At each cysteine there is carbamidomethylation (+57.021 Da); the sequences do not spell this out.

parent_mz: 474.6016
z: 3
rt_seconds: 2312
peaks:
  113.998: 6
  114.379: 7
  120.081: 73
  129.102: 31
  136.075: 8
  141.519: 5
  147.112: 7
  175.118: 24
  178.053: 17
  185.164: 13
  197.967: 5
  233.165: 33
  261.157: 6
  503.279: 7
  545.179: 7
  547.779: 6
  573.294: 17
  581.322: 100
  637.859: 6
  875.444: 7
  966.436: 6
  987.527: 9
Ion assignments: 175.118 y1 | 573.294 y5 | 503.279 y8(2+) | 581.322 y10(2+) | 637.859 y11(2+) | 261.157 b2 | 875.444 y7-NH3 | 987.527 y8-H2O | 233.165 a2 | 120.081 immonium F | 136.075 immonium Y
Top candidate: FIGVIYRPATER [probable]
Modified residues: none; Molecular formula: C66H104N18O17; Precursor error: +0.2 ppm; Backbone bonds with an ion: 5 of 11; From protein: Erythromycin esterase (ASPBRDRAFT_129440, A0A1L9UFT1); Order not fixed by the main ion series: G3-V4, I5-R7, P8-E11

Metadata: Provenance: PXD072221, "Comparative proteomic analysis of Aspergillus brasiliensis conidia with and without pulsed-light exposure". The sample was taken from Aspergillus brasiliensis CBS 101740. The digest was prepared with trypsin. Acquisition instrument: Q Exactive HF.